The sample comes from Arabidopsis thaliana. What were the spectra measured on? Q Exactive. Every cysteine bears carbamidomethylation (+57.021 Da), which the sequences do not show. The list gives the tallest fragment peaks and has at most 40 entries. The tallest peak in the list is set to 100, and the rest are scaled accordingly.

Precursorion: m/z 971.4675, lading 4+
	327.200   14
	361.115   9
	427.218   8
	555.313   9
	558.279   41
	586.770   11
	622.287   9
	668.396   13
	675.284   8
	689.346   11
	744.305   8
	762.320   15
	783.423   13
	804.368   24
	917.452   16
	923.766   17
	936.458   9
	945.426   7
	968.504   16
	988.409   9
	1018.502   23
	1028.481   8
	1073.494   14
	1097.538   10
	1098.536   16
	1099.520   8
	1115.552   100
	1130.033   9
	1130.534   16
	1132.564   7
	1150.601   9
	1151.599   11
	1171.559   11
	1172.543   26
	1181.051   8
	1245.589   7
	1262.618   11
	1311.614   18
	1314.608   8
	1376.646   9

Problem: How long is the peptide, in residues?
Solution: Peptide length = 33 residues.

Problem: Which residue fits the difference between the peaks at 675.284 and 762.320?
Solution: Gap 87.036: serine (S), residue mass 87.032.

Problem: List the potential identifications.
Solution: EACKWSPELAAACEVWKEITFNFPTIDKLDGQE - 99%

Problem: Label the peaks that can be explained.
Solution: 327.200 int LAAA | 361.115 b(3) | 427.218 int SPEL | 555.313 int PTIDK | 558.279 y(10)(2+) | 586.770 b(10)(2+) | 622.287 b(11)(2+) | 668.396 int PTIDKL | 675.284 b(5) | 689.346 y(6) | 744.305 b(6)-H2O | 762.320 b(6) | 804.368 y(7) | 917.452 y(8) | 988.409 b(8) | 1018.502 y(9) | 1073.494 b(18)(2+) | 1097.538 y(10)-H2O | 1098.536 y(10)-NH3 | 1115.552 y(10) | 1130.033 b(19)(2+) | 1130.534 b(19)(2+) iso1 | 1171.559 b(20)-H2O(2+) | 1172.543 b(10) | 1245.589 y(11)-NH3 | 1262.618 y(11) | 1311.614 y(22)-H2O(2+) | 1314.608 b(12) | 1376.646 y(12)

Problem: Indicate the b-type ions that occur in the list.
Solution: b3, b5, b6, b8, b10, b11, b12, b18 and b19.

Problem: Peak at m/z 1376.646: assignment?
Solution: Ion y(12) is the peak at m/z 1376.646: the last 12 residues (NFPTIDKLDGQE), charge 1+.